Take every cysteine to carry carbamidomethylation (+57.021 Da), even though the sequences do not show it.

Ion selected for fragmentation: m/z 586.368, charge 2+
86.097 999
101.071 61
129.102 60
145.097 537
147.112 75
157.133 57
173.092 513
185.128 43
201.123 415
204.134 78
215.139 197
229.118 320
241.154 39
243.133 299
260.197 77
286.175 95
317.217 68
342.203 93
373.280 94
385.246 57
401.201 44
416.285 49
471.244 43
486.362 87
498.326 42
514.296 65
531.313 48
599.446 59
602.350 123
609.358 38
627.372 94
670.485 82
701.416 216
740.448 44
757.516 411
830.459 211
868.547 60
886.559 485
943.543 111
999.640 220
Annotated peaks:
147.112	y1 +K
260.197	y2 +L
373.280	y3 +L
486.362	y4 +L
599.446	y5 +I
670.485	y6 +A
757.516	y7 +S
886.559	y8 +E
999.640	y9 +I
173.092	b2 +TA
286.175	b3 +I
129.102	y1-H2O
868.547	y8-H2O
145.097	a2
157.133	int(AI-CO)
185.128	int(AI)
215.139	int(IE-CO)
243.133	int(IE)
385.246	int(SAIL)
401.201	int(AIES)
86.097	imm. L/I
Interpretation: TAIESAILLLK
P(correct): 0.99
Mods: none; Formula: C54H98N12O16; Calculated mass: 1170.7224 Da; Explained intensity: 68%; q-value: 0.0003

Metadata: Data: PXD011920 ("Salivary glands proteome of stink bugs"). The sample: material: salivary glands (mature females); extract: soluble protein, trypsin digest. Protein cleavage by trypsin. Run on Q Exactive Plus.